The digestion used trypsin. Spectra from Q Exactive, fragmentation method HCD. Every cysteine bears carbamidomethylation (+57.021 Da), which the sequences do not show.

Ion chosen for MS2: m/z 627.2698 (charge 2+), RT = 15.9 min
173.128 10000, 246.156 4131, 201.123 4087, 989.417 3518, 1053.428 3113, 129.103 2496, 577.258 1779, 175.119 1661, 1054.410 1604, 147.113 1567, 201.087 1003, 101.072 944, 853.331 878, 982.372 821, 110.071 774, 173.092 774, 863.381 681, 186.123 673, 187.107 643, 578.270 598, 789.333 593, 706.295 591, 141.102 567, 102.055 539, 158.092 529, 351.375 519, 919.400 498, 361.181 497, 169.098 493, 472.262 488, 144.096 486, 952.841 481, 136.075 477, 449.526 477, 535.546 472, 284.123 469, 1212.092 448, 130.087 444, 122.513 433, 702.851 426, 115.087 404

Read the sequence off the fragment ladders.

The precursor at m/z 627.2698 with charge 2+ has a neutral mass of 1252.525 Da.

Here is the y series, read from the C-terminus and starting from water plus a proton (19.018):
y1 175.119: +156.101 = R
y2 246.156: +71.037 = A
y3 361.181: +115.025 = D
y5 577.258: +216.077 = a gap, perhaps D + T, or E + S
y6 706.295: +129.037 = E
y7 853.331: +147.036 = M(+15.99)
y8 982.372: +129.041 = E
y9 1053.428: +71.056 = A
What remains between the final y ion and the whole peptide (MH+)? 200.10 = a gap, perhaps L/I + S, or T + V

These singly charged ions give only part of the sequence: (200.10 Da)AEM[Oxidation]E(216.077 Da)DAR.

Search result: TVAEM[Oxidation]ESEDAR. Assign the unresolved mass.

200.10 = TV (calculated 200.116)
216.077 = SE (calculated 216.075)
The peptide's calculated mass is 1252.524 Da.

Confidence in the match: 99%
Peak labels: 102.055 imm(E); 158.092 y1-NH3; 173.092 internal AE-CO; 173.128 a2; 175.119 y1; 201.087 internal AE; 201.123 b2; 246.156 y2; 361.181 y3; 577.258 y5; 706.295 y6; 789.333 y7-CH4SO; 853.331 y7; 982.372 y8; 989.417 y9-CH4SO; 1053.428 y9